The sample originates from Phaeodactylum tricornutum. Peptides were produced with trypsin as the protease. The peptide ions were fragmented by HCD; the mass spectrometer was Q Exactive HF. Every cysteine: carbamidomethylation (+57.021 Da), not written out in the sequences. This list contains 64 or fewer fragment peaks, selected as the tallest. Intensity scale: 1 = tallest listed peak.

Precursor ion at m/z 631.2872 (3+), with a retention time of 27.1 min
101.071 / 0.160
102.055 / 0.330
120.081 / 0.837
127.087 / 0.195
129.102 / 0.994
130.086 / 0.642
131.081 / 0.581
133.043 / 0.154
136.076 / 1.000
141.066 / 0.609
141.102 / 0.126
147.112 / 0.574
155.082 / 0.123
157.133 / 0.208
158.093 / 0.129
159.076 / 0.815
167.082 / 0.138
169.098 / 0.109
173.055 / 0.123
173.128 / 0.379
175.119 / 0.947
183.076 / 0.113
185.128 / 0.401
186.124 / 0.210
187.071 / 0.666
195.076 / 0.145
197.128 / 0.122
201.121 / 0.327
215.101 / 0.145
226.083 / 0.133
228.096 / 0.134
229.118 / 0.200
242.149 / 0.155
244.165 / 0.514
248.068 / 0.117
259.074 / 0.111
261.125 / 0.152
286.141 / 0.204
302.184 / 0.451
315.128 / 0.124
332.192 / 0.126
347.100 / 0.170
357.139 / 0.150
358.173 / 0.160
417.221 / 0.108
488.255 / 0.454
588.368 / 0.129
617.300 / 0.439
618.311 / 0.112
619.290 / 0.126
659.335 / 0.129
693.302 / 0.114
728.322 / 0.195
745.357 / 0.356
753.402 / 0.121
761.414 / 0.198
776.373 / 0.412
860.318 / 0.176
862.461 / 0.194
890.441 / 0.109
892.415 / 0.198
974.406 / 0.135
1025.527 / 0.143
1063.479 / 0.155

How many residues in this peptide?
17 residues.

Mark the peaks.
y1+ +R at 175.119 | y3+ +QN at 417.221 | y4+ +A at 488.255 | y5+ +E at 617.300 | y6+ +Q at 745.357 | b2+ +SA at 159.076 | y1-NH3+ at 158.093 | b2-H2O+ at 141.066 | a2+ at 131.081 | imm(Q) at 101.071 | imm(E) at 102.055 | imm(F) at 120.081

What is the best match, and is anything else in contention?
* SAEDLANQGNFQEAQNR - 99%